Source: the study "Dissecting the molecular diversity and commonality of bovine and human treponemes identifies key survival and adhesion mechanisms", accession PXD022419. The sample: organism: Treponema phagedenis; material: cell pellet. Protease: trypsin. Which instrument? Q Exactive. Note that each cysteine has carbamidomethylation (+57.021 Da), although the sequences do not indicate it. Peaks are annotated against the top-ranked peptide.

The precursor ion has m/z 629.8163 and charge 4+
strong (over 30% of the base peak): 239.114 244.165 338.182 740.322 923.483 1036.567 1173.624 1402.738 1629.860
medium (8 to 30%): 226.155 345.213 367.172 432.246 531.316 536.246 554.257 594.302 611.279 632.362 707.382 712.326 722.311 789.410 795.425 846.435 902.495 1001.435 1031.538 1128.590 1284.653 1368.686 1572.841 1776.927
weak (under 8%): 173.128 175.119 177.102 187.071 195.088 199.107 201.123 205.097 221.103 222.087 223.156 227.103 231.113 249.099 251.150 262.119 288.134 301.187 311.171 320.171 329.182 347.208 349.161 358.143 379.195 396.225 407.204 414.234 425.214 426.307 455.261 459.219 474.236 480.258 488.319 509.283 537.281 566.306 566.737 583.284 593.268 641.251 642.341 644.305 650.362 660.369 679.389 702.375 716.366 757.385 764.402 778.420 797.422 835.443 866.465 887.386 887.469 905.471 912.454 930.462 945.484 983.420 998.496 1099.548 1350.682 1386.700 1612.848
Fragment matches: 244.165 y2+ | 345.213 y3+ | 432.246 y4+ | 531.316 y5+ | 632.362 y6+ | 795.425 y7+ | 866.465 y8+ | 923.483 y9+ | 1036.567 y10+ | 1173.624 y11+ | 1402.738 y13+ | 1572.841 y15+ | 1629.860 y16+ | 1776.927 y17+ | 239.114 b2+ | 338.182 b3+ | 425.214 b4+ | 554.257 b5+ | 611.279 b6+ | 740.322 b7+ | 887.386 b8+ | 1001.435 b10+ | 226.155 y2-H2O+ | 414.234 y4-H2O+ | 905.471 y9-H2O+ | 1284.653 y12-NH3+ | 642.341 y12-H2O++ | 1612.848 y16-NH3+ | 221.103 b2-H2O+ | 320.171 b3-H2O+ | 407.204 b4-H2O+ | 536.246 b5-H2O+ | 593.268 b6-H2O+ | 722.311 b7-H2O+ | 983.420 b10-H2O+ | 583.284 a6+ | 712.326 a7+ | 173.128 TV-CO internal | 177.102 FG-CO internal | 187.071 EG internal | 199.107 TP internal | 201.123 TV internal | 205.097 FG internal | 223.156 HI-CO internal | 251.150 HI internal | 262.119 FGG internal | 329.182 GGIT internal | 349.161 TQH-H2O internal | 367.172 TQH internal | 480.258 ITQH internal
Sequence: THVSEGEFGGITQHIGAYTVSTPK - 0.99
Mods: none; Calculated monoisotopic mass: 2515.2343 Da; Mass error: +0.7 ppm; Explained intensity: 78%; Bond coverage: 20 of 23; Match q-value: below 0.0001; Residues the ladder does not order: T1-H2, T12-Q13, P23-K24